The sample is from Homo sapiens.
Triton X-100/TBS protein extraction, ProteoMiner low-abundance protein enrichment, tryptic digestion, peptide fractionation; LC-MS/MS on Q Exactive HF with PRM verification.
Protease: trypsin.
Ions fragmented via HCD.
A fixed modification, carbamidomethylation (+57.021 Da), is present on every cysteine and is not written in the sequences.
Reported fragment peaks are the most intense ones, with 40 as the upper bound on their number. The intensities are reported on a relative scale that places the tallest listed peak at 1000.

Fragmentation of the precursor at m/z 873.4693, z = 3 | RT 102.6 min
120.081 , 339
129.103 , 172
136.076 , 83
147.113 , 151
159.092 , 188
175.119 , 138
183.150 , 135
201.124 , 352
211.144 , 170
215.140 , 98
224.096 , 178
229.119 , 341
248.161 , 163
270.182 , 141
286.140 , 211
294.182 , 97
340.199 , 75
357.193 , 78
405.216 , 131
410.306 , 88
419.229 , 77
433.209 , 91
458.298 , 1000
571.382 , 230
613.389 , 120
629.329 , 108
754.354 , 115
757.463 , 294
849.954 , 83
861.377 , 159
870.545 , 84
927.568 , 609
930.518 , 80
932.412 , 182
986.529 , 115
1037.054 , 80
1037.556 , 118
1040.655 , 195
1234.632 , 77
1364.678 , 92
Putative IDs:
1. VEGFLTPNKYDNEAIGLWLPLTK: high
Chemical formula: C123H188N28O35
Protein match: Lysine-specific demethylase 3A (KDM3A, Q9Y4C1)
Peak labels: imm(F) = 120.081 | y1-H2O = 129.103 | imm(Y) = 136.076 | y1 = 147.113 | imm(W) = 159.092 | int(LP-CO) = 183.150 | a2 = 201.124 | int(LP) = 211.144 | int(LT) = 215.140 | b2 = 229.119 | y2 = 248.161 | b3 = 286.140 | int(PNK) = 340.199 | int(GLW) = 357.193 | a4 = 405.216 | int(GFLT) = 419.229 | b4 = 433.209 | y4 = 458.298 | y5 = 571.382 | b6-H2O = 629.329 | b13++ = 754.354 | y6 = 757.463 | y7 = 870.545 | y8 = 927.568 | b9 = 986.529 | y18++ = 1037.054 | y18++ 13C = 1037.556 | y9 = 1040.655